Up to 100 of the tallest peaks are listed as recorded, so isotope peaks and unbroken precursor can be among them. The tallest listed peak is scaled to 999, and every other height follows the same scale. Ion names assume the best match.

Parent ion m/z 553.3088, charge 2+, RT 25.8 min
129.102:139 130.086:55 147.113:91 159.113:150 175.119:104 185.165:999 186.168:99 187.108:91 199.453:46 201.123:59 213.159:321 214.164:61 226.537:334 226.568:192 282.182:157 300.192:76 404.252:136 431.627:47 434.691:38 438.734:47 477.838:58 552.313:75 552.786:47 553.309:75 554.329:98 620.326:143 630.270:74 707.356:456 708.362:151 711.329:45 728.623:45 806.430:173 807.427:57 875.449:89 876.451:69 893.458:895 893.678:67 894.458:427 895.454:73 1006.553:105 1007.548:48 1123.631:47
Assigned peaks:
  147.113 y1 +K
  404.252 y4 +GTV
  620.326 y6 +SE
  707.356 y7 +S
  806.430 y8 +V
  893.458 y9 +S
  1006.553 y10 +L
  213.159 b2 +VL
  300.192 b3 +S
  129.102 y1-H2O
  130.086 y1-NH3
  875.449 y9-H2O
  282.182 b3-H2O
  185.165 a2
  553.309 precursor++
  159.113 internal SV-CO
  187.108 internal SV
  201.123 internal LS
  186.168 a2 isotope
  214.164 b2 isotope
  708.362 y7 isotope
  807.427 y8 isotope
  876.451 y9-H2O isotope
  894.458 y9 isotope
  895.454 y9 2nd isotope
  1007.548 y10 isotope
Leading candidate: VLSVSSEGTVK - near certain
Calculated mass: 1104.6027 Da
Precursor mass error: +0.4 ppm
Backbone bonds with an ion: 7 of 10
Residues whose order the peaks leave open: S6-E7, G8-V10

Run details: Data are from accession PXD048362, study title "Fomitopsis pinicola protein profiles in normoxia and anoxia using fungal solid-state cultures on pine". This sample is of Fomitopsis pinicola origin. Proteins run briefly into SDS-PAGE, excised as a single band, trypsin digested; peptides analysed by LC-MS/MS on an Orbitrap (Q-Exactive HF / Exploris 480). Enzyme used for proteolysis: trypsin. For these measurements the instrument was Orbitrap Exploris 480.